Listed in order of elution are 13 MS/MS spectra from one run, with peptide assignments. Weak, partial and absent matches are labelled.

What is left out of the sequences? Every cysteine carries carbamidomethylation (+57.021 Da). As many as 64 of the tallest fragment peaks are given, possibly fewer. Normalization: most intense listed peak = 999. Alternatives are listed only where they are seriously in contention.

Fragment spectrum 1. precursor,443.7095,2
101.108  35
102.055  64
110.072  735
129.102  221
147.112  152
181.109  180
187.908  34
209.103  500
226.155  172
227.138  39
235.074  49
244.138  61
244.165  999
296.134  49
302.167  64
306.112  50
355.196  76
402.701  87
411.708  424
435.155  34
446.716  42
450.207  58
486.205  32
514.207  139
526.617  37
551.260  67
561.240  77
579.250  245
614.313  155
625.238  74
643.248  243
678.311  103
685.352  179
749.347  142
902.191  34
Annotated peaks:
y1 +K 147.112
y2 +P 244.165
y6 678.311
y7 +A 749.347
b2 +HA 209.103
b3 +S 296.134
b5 +M[+15.9949]A 514.207
b6 +E 643.248
y1-H2O 129.102
y2-H2O 226.155
y2-NH3 227.138
y3-H2O 355.196
y6-CH4SO 614.313
y7-CH4SO 685.352
b5-CH4SO 450.207
b6-CH4SO 579.250
b6-H2O 625.238
a2 181.109
prec-CH4SO^2+ 411.708
internal SM[+15.9949] 235.074
internal ASM[+15.9949] 306.112
internal SM[+15.9949]AE 435.155
imm. K 101.108
imm. E 102.055
imm. H 110.072
First choice: HASM[+15.9949]AEPK - very high
Cleavages seen: 6 of 7; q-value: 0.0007

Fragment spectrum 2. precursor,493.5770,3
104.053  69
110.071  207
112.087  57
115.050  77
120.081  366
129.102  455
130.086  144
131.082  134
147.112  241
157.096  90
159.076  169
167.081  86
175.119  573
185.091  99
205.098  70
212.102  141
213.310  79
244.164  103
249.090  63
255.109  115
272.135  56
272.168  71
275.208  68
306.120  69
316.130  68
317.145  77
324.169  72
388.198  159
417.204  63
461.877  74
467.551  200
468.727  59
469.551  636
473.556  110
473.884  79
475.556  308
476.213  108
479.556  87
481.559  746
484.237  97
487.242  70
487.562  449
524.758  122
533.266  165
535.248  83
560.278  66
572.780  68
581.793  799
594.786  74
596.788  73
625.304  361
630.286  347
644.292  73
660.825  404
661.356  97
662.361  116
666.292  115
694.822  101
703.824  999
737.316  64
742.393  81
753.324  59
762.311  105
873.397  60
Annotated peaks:
y1 +R 175.119
y2 +P 272.168
y10^2+ 533.266
y11^2+ +P 581.793
y12^2+ +S 625.304
y13^2+ +A 660.825
b2 +AS 159.076
b4 +AS 317.145
y10-NH3^2+ 524.758
y11-H2O^2+ 572.780
b3-H2O 212.102
b14-NH3^2+ 644.292
a2 131.082
imm. R-NH3 112.087
First choice: ASASPSTSSTSSRPR - high
Cleavages seen: 6 of 14; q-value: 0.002

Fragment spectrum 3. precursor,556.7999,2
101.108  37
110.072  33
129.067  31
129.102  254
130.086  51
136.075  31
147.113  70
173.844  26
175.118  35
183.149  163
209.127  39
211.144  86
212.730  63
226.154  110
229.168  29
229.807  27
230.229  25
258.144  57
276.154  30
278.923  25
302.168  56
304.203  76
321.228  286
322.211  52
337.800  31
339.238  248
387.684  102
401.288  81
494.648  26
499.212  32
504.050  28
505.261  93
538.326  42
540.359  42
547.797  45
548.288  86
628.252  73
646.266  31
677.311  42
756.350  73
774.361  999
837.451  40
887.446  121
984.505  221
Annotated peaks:
y1 +K 147.113
y2 +E 276.154
y4 +TQ 505.261
y6 +GD 677.311
y7 +P 774.361
y7^2+ 387.684
y8 +I 887.446
y9 +P 984.505
b2 +KP 226.154
b3 +I 339.238
b8 837.451
y1-H2O 129.102
y1-NH3 130.086
y2-H2O 258.144
y7-H2O 756.350
b2-NH3 209.127
b3-H2O 321.228
b3-NH3 322.211
a1 101.108
prec-H2O^2+ 547.797
prec-NH3^2+ 548.288
internal PI-CO 183.149
internal PI 211.144
internal PGDTQ 499.212
internal PGDTQE 628.252
First choice: KPIPGDTQEK - very high
Cleavages seen: 7 of 9; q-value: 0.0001

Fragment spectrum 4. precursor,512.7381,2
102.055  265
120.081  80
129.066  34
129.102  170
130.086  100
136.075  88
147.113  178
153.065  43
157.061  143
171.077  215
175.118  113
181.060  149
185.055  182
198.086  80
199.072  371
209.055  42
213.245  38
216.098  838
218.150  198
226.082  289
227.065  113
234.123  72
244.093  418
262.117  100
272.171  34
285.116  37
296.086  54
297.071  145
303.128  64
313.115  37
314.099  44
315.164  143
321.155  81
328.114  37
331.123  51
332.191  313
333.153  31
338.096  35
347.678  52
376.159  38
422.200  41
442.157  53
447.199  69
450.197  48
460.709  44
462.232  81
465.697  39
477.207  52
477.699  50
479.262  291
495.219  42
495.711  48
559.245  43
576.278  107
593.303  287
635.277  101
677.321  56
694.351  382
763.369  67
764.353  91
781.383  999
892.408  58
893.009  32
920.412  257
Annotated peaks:
y1 +K 147.113
y2 +A 218.150
y3 +N 332.191
y4 +F 479.262
y5 +N 593.303
y6 +T 694.351
y6^2+ 347.678
y7 +S 781.383
b2 +NE 244.093
b3 +S 331.123
y1-H2O 129.102
y1-NH3 130.086
y3-NH3 315.164
y4-NH3 462.232
y5-NH3 576.278
y6-NH3 677.321
y7-H2O 763.369
y7-NH3 764.353
y8-H2O 892.408
y8-NH3^2+ 447.199
b2-H2O 226.082
b2-NH3 227.065
b3-H2O 313.115
b3-NH3 314.099
a2 216.098
a3 303.128
internal NF-CO 234.123
internal NF 262.117
internal FNA 333.153
internal NFN 376.159
internal STNF 450.197
internal TNFN 477.207
imm. E 102.055
imm. F 120.081
First choice: NESTNFNAK - very high
Cleavages seen: 7 of 8; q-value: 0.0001

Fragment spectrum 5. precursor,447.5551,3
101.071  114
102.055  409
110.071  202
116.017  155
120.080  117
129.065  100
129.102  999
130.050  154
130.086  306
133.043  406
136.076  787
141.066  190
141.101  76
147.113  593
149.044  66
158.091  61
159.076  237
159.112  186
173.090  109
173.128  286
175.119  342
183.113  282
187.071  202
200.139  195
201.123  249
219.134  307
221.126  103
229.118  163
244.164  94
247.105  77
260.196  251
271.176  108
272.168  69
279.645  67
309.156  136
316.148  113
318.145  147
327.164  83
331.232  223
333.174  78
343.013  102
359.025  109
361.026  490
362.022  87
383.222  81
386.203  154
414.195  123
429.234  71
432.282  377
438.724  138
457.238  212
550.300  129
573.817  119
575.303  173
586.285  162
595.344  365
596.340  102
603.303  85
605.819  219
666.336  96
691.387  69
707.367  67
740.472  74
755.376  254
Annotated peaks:
y1 +K 147.113
y2 +L 260.196
y3 +A 331.232
y4 +T 432.282
y5 +Y 595.344
y6 +C 755.376
b2 +AK 200.139
b3 +A 271.176
b4 +D 386.203
b5 +A 457.238
b6 +E 586.285
y1-H2O 129.102
y1-NH3 130.086
b2-NH3 183.113
imm. E 102.055
imm. C(cam) 133.043
imm. Y 136.076
First choice: AKADAECYTALK - very high
Cleavages seen: 10 of 11; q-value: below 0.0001

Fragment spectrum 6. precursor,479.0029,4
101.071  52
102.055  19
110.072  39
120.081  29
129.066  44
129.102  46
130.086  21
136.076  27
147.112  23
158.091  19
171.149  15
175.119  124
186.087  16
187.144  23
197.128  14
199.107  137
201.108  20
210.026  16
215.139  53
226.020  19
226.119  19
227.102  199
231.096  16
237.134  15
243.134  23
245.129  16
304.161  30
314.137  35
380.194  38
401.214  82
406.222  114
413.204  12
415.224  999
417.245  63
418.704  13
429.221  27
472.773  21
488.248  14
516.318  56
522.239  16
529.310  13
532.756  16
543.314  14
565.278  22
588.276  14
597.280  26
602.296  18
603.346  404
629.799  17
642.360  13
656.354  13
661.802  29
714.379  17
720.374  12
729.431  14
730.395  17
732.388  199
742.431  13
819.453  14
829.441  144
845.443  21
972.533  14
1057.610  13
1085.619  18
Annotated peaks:
y1 +R 175.119
y2 +E 304.161
y3 +P 401.214
y3^2+ 201.108
y4 +S 488.248
y5 +N 602.296
b2 +LT 215.139
b6 742.431
b9 +PFV 1085.619
b9^2+ 543.314
b11^2+ +PE 656.354
y1-NH3 158.091
b2-H2O 197.128
a2 187.144
a9 1057.610
imm. E 102.055
imm. F 120.081
First choice: LTENRKPFVPENSPER - high
Cleavages seen: 8 of 15; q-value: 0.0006

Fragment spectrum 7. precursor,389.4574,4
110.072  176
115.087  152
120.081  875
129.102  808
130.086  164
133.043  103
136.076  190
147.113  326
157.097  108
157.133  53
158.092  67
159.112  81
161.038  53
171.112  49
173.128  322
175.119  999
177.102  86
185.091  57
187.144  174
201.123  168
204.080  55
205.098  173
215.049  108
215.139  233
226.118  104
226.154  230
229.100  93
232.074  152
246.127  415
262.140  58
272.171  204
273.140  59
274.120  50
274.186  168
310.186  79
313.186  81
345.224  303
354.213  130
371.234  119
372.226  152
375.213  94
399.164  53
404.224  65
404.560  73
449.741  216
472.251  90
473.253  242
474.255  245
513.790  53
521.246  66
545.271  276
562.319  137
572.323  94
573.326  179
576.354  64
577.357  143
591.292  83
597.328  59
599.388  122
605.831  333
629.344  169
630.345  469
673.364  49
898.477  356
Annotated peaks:
y1 +K 147.113
y2 +D 262.140
y4 +PW 545.271
y4^2+ 273.140
y5 +K 673.364
y7 +PQ 898.477
y7^2+ 449.741
y8^2+ +K 513.790
y9^2+ +P 562.319
y9^3+ 375.213
y10^2+ +S 605.831
y10^3+ 404.224
b2 +AC 232.074
y1-H2O 129.102
y1-NH3 130.086
a2 204.080
internal SPK 313.186
internal KPQ 354.213
internal PWD 399.164
imm. C(cam) 133.043
y10^3+ iso1 404.560
First choice: ACISPKPQKPWDK - very high
Cleavages seen: 9 of 12; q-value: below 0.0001

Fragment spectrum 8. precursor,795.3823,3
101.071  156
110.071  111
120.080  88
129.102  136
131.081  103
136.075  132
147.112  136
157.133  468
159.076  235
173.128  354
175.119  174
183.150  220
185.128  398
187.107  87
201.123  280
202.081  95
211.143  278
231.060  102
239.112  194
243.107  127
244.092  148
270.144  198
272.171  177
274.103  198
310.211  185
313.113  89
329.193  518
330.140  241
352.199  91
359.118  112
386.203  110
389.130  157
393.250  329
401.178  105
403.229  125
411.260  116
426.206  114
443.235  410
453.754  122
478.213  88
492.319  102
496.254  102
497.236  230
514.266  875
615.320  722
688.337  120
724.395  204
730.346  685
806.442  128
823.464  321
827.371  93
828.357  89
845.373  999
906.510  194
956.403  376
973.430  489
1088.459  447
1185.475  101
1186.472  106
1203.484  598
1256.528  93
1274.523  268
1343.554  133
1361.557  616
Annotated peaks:
y1 +R 175.119
y2 +P 272.171
y3 +G 329.193
y4 +N 443.235
y6 +TA 615.320
y7 +D 730.346
y8 +D 845.373
y9 +Q 973.430
y10 +D 1088.459
y11 +D 1203.484
y12 +A 1274.523
y13 +S 1361.557
b2 +AL 185.128
b4 +SN 386.203
b5 +Q 514.266
b7 +PI 724.395
b8 +V 823.464
y4-NH3 426.206
y9-NH3 956.403
y9-H2O^2+ 478.213
y11-H2O 1185.475
y13-H2O 1343.554
b5-H2O 496.254
b5-NH3 497.236
b8-NH3 806.442
b9-H2O 906.510
a2 157.133
internal SA-CO 131.081
internal SA 159.076
internal LS-CO 173.128
internal PI-CO 183.150
internal VS 187.107
internal LS 201.123
internal SN 202.081
internal PI 211.143
internal DD 231.060
internal NQ 243.107
internal DQ 244.092
internal SAD 274.103
internal PIV 310.211
internal SNQ 330.140
internal DDQ 359.118
internal SADD 389.130
internal PIVT 411.260
imm. Q 101.071
y11-H2O iso1 1186.472
First choice: ALSNQPIVTVSADDQDDTANGPR - very high
Cleavages seen: 17 of 22; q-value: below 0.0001

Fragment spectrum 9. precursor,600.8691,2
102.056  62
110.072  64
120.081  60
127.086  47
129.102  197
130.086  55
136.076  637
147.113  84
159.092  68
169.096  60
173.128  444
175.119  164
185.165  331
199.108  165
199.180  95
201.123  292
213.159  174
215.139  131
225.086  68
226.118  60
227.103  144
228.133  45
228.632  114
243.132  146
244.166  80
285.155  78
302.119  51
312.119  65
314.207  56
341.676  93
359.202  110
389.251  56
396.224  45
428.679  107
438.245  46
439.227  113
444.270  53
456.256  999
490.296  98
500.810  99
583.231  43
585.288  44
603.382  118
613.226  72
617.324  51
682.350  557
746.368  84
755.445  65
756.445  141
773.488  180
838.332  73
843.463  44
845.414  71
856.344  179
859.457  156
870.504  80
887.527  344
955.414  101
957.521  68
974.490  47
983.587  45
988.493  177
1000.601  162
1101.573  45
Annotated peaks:
y1 +K 147.113
y3 +NK 389.251
y4 +T 490.296
y5 +L 603.382
y7 +GI 773.488
y8 +N 887.527
y8^2+ 444.270
y9^2+ +I 500.810
b2 +SL 201.123
b3 +I 314.207
y1-H2O 129.102
y1-NH3 130.086
y8-NH3 870.504
y9-NH3 983.587
a2 173.128
internal ING 285.155
First choice: SLINGILTNKK - very high
Cleavages seen: 7 of 10; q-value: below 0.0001

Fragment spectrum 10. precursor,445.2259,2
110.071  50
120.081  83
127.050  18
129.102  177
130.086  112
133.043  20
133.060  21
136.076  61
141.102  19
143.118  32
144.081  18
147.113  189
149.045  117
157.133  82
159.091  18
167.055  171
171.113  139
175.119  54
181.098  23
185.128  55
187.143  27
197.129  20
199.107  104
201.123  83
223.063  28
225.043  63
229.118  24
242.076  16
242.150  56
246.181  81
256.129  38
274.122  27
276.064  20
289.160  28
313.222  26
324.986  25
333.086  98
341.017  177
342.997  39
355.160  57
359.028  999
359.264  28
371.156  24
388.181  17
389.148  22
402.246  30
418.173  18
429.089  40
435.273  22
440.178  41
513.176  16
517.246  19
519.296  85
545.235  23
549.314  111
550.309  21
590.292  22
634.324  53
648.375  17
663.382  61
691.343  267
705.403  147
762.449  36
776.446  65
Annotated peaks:
y1 +K 147.113
b2 +VA 171.113
y1-H2O 129.102
y1-NH3 130.086
a2 143.118
imm. F 120.081
imm. Y 136.076
First choice: VADFFYK - moderate

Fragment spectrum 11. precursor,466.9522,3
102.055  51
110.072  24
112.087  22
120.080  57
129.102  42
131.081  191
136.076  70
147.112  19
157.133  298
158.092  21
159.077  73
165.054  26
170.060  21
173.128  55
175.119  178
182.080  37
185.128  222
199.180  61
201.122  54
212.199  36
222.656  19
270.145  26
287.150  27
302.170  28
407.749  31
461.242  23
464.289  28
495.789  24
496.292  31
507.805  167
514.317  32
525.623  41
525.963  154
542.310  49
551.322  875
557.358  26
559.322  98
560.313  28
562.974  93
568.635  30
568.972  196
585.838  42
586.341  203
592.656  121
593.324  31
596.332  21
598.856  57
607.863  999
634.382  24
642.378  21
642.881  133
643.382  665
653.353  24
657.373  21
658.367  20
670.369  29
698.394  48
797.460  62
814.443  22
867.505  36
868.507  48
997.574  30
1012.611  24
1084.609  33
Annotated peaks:
y1 +R 175.119
y5 559.322
y7^2+ +VR 407.749
y8^2+ +I 464.289
y9^2+ +S 507.805
y10^2+ +S 551.322
y11^2+ +I 607.863
y12^2+ +A 643.382
b2 +LA 185.128
y1-NH3 158.092
y6-NH3 698.394
y7-NH3 797.460
y9-NH3 997.574
y10-NH3 1084.609
y11-H2O^2+ 598.856
y12-H2O^2+ 634.382
a2 157.133
internal IS-CO 173.128
internal IS 201.122
imm. R-NH3 112.087
First choice: LAISSIVRPSSIR - very high
Cleavages seen: 8 of 12; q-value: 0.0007

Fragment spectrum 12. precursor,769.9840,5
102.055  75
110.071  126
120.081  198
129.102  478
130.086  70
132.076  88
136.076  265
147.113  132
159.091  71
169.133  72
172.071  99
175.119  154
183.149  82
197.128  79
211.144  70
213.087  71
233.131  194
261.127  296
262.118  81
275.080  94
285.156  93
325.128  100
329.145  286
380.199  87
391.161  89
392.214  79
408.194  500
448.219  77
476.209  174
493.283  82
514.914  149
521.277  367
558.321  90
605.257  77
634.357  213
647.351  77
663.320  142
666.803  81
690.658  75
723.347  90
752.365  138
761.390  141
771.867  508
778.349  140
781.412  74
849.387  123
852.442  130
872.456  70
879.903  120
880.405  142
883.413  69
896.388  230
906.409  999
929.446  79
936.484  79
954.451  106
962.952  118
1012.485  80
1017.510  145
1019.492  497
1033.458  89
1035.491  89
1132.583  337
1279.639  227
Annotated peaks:
y1 +R 175.119
y7 896.388
y8 +H 1033.458
y11^2+ +EGL 666.803
y12^2+ +I 723.347
y13^2+ +P 771.867
y13^3+ 514.914
y15^2+ +SE 879.903
y16^2+ +V 929.446
y18^2+ +PD 1035.491
y18^3+ 690.658
y6-H2O^2+ 391.161
b5-H2O 493.283
a1 102.055
internal PIEGLH 647.351
imm. H 110.071
imm. F 120.081
imm. Y 136.076
y15^2+ iso1 880.405
First choice: EGKPVYISLPHFLHASPDVSEPIEGLHPNEDEHR - high
Cleavages seen: 9 of 33; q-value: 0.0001

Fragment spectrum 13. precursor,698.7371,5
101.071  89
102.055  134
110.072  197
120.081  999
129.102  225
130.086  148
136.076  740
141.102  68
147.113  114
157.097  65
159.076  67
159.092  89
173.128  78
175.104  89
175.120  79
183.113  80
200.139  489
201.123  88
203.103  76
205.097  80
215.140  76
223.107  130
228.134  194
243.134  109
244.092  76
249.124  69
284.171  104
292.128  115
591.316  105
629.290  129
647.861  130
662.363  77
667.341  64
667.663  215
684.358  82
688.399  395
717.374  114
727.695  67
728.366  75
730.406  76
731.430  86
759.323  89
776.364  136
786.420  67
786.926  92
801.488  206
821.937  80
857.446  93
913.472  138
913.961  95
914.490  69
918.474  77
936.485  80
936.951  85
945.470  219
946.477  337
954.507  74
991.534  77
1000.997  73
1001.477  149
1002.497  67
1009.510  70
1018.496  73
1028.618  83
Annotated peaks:
y1 +K 147.113
y2 +H 284.171
y5 +HQI 662.363
y8 +ETV 991.534
y13^2+ 786.420
y16^2+ +GNM[+15.9949] 945.470
y17^2+ +Q 1009.510
y18^3+ +Y 727.695
b2 +NI 228.134
b6 629.290
b7 +F 776.364
b9 +LE 1018.496
y1-H2O 129.102
y1-NH3 130.086
y16-CH4SO^2+ 913.472
y16-NH3^2+ 936.951
y17-NH3^2+ 1000.997
b7-NH3 759.323
b9-NH3 1001.477
a2 200.139
internal SA 159.076
internal IS-CO 173.128
internal IS-H2O 183.113
internal IS 201.123
internal FG 205.097
internal LE-CO 215.140
internal LE 243.134
internal NE 244.092
internal YQ 292.128
imm. Q 101.071
imm. E 102.055
imm. H 110.072
imm. F 120.081
imm. Y 136.076
y13^2+ iso1 786.926
First choice: NISANEFLEFGSYQGNM[+15.9949]FGTKFETVHQIHK - high
Cleavages seen: 12 of 29; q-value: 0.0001

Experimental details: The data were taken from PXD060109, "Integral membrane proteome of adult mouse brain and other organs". The specimen is from Mus musculus. The sample: genotype: wild type; material: spleen; extract: integral membrane fraction (carbonate-extracted); time: adult. The enzyme used for digestion was trypsin.